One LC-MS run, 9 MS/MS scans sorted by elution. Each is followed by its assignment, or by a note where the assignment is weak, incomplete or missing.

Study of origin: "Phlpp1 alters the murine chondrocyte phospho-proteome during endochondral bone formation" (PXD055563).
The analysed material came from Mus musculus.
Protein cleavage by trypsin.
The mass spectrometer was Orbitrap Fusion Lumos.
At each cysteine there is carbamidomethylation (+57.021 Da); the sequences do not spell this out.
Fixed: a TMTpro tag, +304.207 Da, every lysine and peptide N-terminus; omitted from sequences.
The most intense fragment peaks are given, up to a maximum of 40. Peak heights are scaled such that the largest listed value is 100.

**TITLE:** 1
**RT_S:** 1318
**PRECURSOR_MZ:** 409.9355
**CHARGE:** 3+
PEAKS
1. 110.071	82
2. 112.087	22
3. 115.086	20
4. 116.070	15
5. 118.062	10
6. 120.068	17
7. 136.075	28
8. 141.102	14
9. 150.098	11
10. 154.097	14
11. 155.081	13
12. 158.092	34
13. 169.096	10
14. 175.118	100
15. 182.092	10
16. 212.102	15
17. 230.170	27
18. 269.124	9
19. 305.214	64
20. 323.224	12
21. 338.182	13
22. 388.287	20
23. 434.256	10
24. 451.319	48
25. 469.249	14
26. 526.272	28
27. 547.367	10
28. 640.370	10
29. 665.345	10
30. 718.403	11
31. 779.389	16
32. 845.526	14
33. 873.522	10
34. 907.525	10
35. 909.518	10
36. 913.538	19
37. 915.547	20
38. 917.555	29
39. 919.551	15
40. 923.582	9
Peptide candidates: not identified

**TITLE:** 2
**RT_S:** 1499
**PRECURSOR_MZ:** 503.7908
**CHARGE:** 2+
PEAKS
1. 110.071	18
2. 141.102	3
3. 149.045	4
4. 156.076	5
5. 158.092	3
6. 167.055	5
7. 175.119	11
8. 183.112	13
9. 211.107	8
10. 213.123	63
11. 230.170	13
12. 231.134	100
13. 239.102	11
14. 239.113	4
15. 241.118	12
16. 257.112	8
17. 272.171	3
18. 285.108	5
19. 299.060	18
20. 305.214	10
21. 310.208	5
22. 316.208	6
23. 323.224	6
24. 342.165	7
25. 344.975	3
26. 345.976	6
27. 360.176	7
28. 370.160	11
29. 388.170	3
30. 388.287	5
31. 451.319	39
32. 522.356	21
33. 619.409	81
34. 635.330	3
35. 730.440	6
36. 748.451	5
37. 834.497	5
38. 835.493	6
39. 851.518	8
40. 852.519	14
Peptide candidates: unknown

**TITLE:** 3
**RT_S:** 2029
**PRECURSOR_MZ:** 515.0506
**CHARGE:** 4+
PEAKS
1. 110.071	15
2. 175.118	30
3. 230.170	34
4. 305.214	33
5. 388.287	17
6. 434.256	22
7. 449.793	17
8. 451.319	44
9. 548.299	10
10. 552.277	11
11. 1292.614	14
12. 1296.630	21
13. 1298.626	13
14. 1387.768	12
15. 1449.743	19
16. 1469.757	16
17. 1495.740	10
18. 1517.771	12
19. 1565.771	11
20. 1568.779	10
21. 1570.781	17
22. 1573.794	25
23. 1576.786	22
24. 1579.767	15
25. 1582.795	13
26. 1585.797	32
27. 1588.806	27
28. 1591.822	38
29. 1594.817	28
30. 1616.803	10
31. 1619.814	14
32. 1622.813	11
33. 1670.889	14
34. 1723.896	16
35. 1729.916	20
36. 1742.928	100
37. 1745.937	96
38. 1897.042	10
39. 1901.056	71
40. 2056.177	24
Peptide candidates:
#1 EERPNKEDK, possible
Peaks accounted for:
305.214  cleaved tag
434.256  b1
451.319  y1

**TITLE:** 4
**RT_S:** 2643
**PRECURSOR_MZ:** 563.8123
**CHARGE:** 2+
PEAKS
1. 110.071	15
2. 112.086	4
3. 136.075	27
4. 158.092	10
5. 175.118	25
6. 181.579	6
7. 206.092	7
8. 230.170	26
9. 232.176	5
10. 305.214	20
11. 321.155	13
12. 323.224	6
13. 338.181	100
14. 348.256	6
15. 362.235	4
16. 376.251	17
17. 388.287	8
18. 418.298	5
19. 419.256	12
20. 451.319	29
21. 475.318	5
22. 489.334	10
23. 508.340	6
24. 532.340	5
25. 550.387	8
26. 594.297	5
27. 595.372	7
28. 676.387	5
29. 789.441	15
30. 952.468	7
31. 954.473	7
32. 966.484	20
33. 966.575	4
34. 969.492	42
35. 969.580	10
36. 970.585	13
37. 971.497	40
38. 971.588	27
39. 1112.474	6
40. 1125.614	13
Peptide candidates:
#1 ALQGDYR, possible
Peaks accounted for:
112.086  Imm-R-NH3
136.075  Imm-Y
158.092  y1-NH3
175.118  y1
305.214  cleaved tag
321.155  y2-NH3
338.181  y2
348.256  a1
376.251  b1
489.334  b2
789.441  b5

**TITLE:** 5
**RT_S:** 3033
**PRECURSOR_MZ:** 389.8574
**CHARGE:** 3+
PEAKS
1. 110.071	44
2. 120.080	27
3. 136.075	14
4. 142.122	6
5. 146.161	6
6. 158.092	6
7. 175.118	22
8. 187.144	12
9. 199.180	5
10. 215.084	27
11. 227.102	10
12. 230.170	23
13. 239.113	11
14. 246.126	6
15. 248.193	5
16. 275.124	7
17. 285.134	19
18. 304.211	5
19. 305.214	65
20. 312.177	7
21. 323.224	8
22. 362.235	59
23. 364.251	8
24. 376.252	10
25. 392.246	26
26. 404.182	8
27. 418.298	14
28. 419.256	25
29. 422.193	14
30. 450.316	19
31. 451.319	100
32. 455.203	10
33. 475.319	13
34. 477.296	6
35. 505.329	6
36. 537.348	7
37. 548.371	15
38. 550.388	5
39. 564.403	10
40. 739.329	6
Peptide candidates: unidentified

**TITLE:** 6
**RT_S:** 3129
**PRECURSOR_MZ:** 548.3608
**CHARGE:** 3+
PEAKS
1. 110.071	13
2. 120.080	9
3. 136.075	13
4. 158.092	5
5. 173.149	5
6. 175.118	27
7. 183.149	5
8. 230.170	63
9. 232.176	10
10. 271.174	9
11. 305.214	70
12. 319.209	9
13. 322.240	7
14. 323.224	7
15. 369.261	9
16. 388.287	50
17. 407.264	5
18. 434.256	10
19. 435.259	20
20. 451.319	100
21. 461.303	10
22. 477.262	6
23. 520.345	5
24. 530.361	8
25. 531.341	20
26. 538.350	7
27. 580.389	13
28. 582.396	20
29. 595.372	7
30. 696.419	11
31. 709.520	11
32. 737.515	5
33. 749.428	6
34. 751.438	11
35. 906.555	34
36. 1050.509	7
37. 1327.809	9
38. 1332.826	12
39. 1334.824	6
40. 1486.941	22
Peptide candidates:
#1 KPLTGSK, probable
Mods: only the fixed ones; Calculated monoisotopic mass: 1642.0599 Da; Residues the ladder does not order: P2-L3
Peaks accounted for:
305.214  cleaved tag
369.261  b1^2
451.319  y1
520.345  y2-H2O
538.350  y2
595.372  y3
696.419  y4
709.520  a1
737.515  b1
906.555  y6

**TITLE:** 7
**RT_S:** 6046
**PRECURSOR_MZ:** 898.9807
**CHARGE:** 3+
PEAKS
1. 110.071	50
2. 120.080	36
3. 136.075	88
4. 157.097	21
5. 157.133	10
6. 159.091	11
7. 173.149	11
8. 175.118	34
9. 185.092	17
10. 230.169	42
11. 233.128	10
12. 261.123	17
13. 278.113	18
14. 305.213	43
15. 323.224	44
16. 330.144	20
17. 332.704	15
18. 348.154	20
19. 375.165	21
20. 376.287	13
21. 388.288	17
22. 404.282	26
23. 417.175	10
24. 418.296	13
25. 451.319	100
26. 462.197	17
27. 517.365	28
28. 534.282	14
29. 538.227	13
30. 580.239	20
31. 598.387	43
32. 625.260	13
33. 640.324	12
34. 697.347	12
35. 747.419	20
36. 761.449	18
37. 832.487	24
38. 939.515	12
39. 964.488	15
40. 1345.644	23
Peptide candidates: no confident match

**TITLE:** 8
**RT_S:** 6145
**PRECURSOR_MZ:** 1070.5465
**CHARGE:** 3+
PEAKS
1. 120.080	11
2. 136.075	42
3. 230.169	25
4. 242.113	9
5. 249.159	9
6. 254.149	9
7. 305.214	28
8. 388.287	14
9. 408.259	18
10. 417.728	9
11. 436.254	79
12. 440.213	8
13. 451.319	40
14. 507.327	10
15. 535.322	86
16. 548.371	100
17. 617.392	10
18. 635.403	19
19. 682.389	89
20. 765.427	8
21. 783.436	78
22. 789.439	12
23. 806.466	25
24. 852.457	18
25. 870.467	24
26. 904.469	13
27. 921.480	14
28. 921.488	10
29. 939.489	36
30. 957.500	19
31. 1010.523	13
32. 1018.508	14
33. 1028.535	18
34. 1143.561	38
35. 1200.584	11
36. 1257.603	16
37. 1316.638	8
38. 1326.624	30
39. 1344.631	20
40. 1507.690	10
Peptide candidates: not identified

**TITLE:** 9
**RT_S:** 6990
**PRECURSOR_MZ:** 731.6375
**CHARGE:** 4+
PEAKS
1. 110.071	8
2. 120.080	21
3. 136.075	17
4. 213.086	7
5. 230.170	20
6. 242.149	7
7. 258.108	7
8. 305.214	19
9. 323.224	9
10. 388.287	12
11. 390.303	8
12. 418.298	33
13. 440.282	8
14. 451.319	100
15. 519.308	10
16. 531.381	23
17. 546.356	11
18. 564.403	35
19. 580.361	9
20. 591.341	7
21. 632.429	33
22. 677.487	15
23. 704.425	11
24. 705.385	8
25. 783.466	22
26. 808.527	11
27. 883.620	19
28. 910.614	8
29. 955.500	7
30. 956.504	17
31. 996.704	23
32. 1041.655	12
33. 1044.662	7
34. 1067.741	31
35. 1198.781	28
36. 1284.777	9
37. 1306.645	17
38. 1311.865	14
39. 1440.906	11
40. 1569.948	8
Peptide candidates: no peptide assigned